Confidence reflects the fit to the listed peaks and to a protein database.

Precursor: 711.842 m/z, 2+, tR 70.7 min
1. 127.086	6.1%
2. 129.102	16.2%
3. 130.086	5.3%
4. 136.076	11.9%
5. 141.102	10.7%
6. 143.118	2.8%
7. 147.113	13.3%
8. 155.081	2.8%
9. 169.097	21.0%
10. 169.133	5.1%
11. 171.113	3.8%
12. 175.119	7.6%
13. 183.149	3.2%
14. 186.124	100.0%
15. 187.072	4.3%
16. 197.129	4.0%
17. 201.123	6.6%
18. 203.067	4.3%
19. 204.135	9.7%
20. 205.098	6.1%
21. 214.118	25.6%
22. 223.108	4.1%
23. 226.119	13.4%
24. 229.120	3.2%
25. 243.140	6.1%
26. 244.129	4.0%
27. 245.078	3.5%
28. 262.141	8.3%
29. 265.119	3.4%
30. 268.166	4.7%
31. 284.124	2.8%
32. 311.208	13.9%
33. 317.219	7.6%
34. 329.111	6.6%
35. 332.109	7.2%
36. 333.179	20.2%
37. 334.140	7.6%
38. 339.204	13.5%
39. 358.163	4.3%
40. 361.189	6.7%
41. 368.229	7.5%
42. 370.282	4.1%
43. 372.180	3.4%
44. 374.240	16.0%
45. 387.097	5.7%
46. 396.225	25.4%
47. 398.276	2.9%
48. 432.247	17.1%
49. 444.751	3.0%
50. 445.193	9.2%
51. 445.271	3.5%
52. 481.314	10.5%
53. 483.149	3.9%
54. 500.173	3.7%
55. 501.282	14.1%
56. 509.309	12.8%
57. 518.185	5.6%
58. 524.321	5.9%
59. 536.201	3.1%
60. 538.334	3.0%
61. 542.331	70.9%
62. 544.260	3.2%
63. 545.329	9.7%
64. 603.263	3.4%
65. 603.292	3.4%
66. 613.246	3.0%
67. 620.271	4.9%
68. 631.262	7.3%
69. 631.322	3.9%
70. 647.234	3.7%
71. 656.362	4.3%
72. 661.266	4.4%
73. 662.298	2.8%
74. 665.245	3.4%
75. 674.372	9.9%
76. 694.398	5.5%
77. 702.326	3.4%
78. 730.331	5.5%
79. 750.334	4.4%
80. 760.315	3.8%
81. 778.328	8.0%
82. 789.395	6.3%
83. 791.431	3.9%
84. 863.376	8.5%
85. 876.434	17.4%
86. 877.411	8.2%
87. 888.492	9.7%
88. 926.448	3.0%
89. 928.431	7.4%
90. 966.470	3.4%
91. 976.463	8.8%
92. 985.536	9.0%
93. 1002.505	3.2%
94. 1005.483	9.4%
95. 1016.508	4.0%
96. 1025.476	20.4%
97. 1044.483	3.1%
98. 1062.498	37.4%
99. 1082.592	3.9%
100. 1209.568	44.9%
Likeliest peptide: NVFGESDELVADK
Confidence in the match: 99%
Elemental formula: C61H95N15O24
Calculated mass: 1421.6674 Da
Bond coverage: 11 of 12
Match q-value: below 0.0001
From protein: Triosephosphate isomerase (g.35302, A0A1B6FCS1)
Position in protein: 99-111
Precursor neutral mass: 1421.669 Da
Stretches of unproven order: N1-V2
Annotated peaks: 147.113 -> y1, 262.141 -> y2, 333.179 -> y3, 432.247 -> y4, 545.329 -> y5, 674.372 -> y6, 789.395 -> y7, 876.434 -> y8, 1005.483 -> y9, 1062.498 -> y10, 1209.568 -> y11, 214.118 -> b2, 361.189 -> b3, 129.102 -> y1-H2O, 130.086 -> y1-NH3, 244.129 -> y2-H2O, 656.362 -> y6-H2O, 1044.483 -> y10-H2O, 186.124 -> a2, 332.109 -> int. ESD, 334.140 -> int. FGE, 358.163 -> int. DEL, 445.193 -> int. SDEL

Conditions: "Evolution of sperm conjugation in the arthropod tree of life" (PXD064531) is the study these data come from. The enzyme used for digestion was trypsin. The instrument used was Orbitrap Fusion Lumos.